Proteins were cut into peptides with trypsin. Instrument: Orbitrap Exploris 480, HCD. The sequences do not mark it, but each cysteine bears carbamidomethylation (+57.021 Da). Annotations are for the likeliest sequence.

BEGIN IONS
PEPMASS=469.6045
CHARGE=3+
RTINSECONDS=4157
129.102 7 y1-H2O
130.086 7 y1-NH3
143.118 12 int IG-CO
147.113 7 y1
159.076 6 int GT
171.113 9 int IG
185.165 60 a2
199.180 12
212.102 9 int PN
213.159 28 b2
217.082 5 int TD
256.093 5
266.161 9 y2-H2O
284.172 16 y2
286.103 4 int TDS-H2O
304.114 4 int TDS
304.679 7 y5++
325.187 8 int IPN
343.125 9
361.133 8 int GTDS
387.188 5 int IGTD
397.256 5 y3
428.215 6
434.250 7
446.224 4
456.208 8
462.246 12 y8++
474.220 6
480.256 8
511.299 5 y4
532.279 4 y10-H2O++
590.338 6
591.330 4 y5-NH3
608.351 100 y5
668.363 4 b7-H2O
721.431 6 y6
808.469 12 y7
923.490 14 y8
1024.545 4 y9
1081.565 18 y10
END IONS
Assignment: VLIGTDSIPNLHK [99%]
PTMs: none
Molecular formula: C63H107N17O19
Precursor mass error: -0.9 ppm
Matched intensity: 85%
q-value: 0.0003
Cleavage: one end was not made by the enzyme
Residues the ladder does not order: V1-L2